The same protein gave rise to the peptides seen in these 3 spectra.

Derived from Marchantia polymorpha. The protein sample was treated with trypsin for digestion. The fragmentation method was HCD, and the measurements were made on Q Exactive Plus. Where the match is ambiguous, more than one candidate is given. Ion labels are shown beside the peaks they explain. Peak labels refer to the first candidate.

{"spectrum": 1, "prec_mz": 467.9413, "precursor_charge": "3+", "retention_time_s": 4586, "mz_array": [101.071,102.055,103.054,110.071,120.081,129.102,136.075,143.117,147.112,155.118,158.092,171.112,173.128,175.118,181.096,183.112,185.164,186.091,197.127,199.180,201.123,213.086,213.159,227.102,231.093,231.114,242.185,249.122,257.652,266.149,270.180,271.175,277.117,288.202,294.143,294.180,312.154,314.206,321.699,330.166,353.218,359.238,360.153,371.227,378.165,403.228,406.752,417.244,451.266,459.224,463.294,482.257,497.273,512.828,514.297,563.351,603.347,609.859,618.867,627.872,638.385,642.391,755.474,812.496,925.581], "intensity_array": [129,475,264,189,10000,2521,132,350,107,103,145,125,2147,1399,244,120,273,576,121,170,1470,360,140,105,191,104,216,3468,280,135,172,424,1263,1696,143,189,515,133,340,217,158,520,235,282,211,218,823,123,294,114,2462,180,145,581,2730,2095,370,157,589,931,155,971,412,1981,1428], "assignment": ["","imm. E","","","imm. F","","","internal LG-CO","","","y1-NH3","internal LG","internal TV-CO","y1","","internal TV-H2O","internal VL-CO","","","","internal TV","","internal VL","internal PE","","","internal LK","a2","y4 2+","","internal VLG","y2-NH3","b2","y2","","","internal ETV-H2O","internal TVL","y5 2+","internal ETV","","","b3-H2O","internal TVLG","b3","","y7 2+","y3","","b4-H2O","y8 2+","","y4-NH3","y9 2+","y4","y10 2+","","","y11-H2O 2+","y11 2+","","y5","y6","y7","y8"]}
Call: FETVLGLKPELR (prob. 99%)

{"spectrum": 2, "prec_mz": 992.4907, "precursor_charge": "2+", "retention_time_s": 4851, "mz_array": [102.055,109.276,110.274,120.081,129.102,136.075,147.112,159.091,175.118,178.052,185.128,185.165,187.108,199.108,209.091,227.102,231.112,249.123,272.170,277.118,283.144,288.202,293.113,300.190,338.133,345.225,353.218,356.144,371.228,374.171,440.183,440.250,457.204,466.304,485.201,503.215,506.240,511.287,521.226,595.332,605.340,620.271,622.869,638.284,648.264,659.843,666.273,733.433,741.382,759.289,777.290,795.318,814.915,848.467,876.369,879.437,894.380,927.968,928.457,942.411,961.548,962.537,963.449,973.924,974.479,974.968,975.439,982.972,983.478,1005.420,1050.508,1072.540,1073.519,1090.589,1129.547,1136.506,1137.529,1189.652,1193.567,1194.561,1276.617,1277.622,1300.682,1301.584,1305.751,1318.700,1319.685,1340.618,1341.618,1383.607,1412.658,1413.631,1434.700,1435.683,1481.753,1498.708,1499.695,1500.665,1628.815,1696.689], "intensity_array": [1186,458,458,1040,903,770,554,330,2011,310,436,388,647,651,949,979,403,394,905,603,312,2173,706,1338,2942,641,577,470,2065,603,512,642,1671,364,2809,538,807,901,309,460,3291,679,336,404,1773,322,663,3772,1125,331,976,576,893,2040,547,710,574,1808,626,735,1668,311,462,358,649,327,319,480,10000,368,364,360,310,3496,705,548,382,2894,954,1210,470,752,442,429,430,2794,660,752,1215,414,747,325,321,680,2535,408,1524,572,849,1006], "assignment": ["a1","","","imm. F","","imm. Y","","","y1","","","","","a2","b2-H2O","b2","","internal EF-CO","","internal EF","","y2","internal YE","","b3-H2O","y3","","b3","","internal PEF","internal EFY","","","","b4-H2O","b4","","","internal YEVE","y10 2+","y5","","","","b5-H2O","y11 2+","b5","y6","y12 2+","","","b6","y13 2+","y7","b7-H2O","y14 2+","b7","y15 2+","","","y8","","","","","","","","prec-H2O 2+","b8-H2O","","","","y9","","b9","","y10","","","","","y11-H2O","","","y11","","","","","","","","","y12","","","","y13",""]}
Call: EPEFYEVELDKPYGLR (prob. 99%)

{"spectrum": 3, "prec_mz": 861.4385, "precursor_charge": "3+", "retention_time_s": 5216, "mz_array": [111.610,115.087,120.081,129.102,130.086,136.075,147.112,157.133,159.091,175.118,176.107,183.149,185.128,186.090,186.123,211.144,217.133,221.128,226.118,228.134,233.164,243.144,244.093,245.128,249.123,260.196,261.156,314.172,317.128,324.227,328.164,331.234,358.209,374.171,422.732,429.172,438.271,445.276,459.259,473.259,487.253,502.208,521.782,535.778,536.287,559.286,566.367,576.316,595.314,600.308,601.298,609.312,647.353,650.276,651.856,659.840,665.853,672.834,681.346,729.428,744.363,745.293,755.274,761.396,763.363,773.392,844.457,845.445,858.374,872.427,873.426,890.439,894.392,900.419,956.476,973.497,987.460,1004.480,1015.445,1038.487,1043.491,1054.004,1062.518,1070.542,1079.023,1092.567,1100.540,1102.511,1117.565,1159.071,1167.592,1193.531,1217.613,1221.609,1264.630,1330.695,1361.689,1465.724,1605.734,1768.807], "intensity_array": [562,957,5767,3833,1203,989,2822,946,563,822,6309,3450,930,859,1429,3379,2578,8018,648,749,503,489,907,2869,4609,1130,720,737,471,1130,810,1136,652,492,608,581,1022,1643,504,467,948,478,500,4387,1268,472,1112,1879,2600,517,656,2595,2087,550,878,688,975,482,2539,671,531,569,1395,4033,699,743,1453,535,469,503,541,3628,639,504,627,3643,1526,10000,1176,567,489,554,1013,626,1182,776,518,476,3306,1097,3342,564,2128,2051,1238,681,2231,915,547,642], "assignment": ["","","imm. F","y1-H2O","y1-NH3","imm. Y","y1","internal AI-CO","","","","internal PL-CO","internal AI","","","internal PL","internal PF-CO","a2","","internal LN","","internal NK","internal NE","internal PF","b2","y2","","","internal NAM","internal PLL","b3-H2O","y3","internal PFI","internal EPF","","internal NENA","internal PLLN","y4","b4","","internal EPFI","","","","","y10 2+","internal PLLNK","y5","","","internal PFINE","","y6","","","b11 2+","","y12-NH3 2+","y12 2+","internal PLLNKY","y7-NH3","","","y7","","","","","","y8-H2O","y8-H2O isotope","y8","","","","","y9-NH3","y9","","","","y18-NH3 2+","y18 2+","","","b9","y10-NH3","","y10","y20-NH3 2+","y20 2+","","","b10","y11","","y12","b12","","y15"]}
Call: FTPLLNKYDEPFINENAMNAIK (prob. 99%)

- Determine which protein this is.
  Uncharacterized protein (AXG93_2278s1080, A0A176WG27).

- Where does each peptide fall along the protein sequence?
  EPEFYEVELDKPYGLR (82-97), FETVLGLKPELR (234-245), FTPLLNKYDEPFINENAMNAIK (300-321).

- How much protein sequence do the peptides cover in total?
  Sequence coverage is 15% (50 of 330 residues).